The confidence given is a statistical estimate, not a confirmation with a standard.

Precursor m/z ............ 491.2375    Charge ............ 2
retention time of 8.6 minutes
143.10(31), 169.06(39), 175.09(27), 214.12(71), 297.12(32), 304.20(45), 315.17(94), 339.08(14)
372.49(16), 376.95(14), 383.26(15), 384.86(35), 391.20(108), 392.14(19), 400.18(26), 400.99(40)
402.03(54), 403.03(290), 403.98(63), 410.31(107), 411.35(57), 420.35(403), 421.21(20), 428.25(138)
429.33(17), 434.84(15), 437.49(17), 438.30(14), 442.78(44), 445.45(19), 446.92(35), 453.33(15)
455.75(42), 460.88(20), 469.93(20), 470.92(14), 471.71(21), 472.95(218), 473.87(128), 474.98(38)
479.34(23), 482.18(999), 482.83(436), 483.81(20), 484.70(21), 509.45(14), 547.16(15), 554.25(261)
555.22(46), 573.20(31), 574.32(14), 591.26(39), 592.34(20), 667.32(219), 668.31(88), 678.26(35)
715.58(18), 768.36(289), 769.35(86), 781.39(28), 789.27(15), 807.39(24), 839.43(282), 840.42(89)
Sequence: AAATLM(diox)SER
How sure: 90%
Also possible: none
Mods: dioxidation on M6
Protein: Band 3 anion transport protein (SLC4A1, P02730)
Residues the ladder does not order: none
Fragment assignments: 143.10 = b2, 175.09 = y1, 214.12 = b3, 297.12 = b4-H2O, 304.20 = y2, 315.17 = b4, 384.86 = y6^2+, 391.20 = y3, 392.14 = y3 isotope, 410.31 = b5-H2O, 420.35 = y7^2+, 428.25 = b5, 429.33 = b5 isotope, 455.75 = y8^2+, 482.18 = parent-H2O^2+, 554.25 = y4, 555.22 = y4 isotope, 573.20 = b6-H2O, 574.32 = b6-H2O isotope, 591.26 = b6, 667.32 = y5, 668.31 = y5 isotope, 678.26 = b7, 768.36 = y6, 769.35 = y6 isotope, 807.39 = b8, 839.43 = y7, 840.42 = y7 isotope

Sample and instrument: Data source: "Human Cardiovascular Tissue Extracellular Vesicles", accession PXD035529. Recorded for this sample: organism: Homo sapiens; material: carotid artery tissue extracellular vesicles. Protease for the digest: trypsin. MS instrument: Orbitrap Fusion Lumos | fragmentation: CID. Fragment m/z values are accurate only to about 0.5.